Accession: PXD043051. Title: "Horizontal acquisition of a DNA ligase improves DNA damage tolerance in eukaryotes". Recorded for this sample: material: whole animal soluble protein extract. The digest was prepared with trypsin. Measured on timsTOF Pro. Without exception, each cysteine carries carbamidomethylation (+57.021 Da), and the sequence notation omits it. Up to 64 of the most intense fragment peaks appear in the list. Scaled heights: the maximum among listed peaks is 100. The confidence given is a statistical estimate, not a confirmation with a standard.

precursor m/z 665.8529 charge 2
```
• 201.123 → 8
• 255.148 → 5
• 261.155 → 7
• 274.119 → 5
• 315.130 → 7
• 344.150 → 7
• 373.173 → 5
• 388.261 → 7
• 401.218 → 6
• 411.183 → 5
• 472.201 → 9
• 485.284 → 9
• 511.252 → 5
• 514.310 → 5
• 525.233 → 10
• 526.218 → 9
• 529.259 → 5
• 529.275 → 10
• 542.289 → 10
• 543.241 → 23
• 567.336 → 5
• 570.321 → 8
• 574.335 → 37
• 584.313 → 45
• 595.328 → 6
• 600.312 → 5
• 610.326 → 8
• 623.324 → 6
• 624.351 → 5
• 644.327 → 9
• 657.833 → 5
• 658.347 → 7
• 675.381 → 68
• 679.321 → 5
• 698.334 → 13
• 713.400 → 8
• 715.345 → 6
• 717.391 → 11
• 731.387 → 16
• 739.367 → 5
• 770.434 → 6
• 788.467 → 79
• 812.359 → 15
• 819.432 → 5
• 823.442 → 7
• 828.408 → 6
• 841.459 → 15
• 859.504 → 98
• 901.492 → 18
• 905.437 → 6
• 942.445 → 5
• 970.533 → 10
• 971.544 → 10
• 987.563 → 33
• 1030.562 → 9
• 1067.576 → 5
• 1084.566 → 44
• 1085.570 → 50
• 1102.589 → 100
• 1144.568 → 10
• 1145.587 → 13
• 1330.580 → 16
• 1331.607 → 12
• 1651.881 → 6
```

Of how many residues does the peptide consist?
The peptide is 11 residues long.

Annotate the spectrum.
574.335 y4; 675.381 y5; 788.467 y6; 859.504 y7; 987.563 y8; 1102.589 y9; 344.150 b3; 472.201 b4; 543.241 b5; 970.533 y8-17; 485.284 y8-18^2; 1085.570 y9-17; 525.233 b5-18; 526.218 b5-17; 739.367 b7-18; 201.123 a2; 315.130 internal DQA; 401.218 internal LTW; 529.275 internal TWIQ; 971.544 y8-17 iso1

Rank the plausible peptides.
DIDQALTWIQK [99%]

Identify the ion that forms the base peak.
The identity of the m/z 1102.589 peak is y9: the last 9 residues (DQALTWIQK), charge 1+.